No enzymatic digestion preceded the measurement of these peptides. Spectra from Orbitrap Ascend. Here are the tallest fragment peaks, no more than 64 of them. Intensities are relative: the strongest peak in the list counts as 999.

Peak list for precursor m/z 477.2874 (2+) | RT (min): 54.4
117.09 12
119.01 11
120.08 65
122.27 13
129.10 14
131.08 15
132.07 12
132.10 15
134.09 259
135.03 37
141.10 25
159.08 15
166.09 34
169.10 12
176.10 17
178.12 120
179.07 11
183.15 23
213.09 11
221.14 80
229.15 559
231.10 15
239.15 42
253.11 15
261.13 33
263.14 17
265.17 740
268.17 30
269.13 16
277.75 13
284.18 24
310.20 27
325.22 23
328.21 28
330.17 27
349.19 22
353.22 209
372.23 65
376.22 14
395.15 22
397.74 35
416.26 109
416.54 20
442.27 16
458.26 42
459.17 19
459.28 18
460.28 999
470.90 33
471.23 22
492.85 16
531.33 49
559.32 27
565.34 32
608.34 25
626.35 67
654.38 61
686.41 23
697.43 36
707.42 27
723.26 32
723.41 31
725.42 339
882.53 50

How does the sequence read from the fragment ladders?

The neutral mass calculated from the precursor m/z 477.2874 and charge 2+ is 952.560 Da.

y fragments, read from the C-terminus, starting with one water and one proton (19.018):
y1 132.10: +113.08 = L/I
y2 229.15: +97.05 = P
y ion 686.41: +457.26 = an unread stretch
y ion 882.53: +196.12 = perhaps P + V (order unknown)
Step from the final y ion to the whole peptide (MH+): 71.04 = A

Stepping through the b ions from the N-terminus, beginning from a proton (1.007):
b2 169.10: +168.09 = perhaps A + P (order unknown)
b3 268.17: +99.07 = V
b ion 626.35: +358.18 = an unread stretch
b ion 725.42: +99.07 = V
Remaining mass between the last b ion and MH+ - H2O: 210.14 = perhaps L/I + P (order unknown)

Across the two ladders, b 169.10 to the complement of y 882.53: 97.06 = P

What the steps support is APV[gap 358.18]VPL; they leave the rest open. Each L may be isoleucine.

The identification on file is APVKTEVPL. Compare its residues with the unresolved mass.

358.18 Da is KTE, whose residues add up to 358.185.
Its calculated mass is 952.559 Da, and the precursor gives 952.560.

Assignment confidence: near certain, 99%
Peaks accounted for: 132.10 (y1 +L), 229.15 (y2 +P), 686.41 (y6), 882.53 (y8 +PV), 169.10 (b2 +AP), 268.17 (b3 +V), 626.35 (b6 +KTE), 725.42 (b7 +V), 608.34 (b6-18), 707.42 (b7-18), 141.10 (a2), 697.43 (a7), 325.22 (internal PVK), 330.17 (internal TEV), 458.26 (internal VKTE), 654.38 (internal PVKTEV)